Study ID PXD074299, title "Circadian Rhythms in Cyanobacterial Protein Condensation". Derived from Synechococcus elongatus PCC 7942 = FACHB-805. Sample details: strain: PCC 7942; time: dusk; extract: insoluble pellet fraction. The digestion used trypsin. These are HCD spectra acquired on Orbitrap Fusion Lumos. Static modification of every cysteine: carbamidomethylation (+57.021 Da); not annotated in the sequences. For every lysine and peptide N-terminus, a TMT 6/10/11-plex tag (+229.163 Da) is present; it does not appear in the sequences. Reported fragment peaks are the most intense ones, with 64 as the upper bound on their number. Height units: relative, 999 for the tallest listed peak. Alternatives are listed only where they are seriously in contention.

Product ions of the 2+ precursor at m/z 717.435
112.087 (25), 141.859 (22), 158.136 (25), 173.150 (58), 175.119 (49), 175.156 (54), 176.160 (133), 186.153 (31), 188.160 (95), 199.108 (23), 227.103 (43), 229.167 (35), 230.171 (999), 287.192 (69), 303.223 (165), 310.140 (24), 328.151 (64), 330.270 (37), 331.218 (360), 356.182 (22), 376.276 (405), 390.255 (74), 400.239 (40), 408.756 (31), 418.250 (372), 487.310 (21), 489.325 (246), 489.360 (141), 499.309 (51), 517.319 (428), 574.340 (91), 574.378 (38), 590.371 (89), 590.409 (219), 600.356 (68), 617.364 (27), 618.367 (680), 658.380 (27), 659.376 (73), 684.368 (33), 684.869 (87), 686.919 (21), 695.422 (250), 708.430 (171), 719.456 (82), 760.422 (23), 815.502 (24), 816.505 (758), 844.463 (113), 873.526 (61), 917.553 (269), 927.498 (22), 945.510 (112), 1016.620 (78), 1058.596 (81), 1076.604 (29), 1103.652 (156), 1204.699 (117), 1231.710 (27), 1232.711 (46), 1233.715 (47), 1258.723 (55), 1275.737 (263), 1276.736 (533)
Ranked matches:
  TSVTPETLK | secure, 99%
PTMs: only the fixed ones
Chemical formula: C58[13C]8H114N12[15N]2O20
Monoisotopic mass: 1432.8543 Da
Share of listed intensity explained: 71%
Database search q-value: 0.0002
Source protein: Alpha-1,4 glucan phosphorylase (Synpcc7942_0244, Q31RP3)
Order not shown by the fragments: none
Ion assignments: 199.108 [int. TP], 227.103 [int. PE], 230.171 [cleaved tag], 303.223 [a1], 310.140 [int. TPE-H2O], 328.151 [int. TPE], 331.218 [b1], 376.276 [y1], 390.255 [a2], 400.239 [b2-H2O], 408.756 [y5^2], 418.250 [b2], 489.325 [a3], 489.360 [y2], 499.309 [b3-H2O], 517.319 [b3], 590.371 [a4], 590.409 [y3], 600.356 [b4-H2O], 618.367 [b4], 708.430 [precursor-H2O^2], 719.456 [y4], 816.505 [y5], 844.463 [b6], 917.553 [y6], 927.498 [b7-H2O], 945.510 [b7], 1016.620 [y7], 1058.596 [b8], 1103.652 [y8]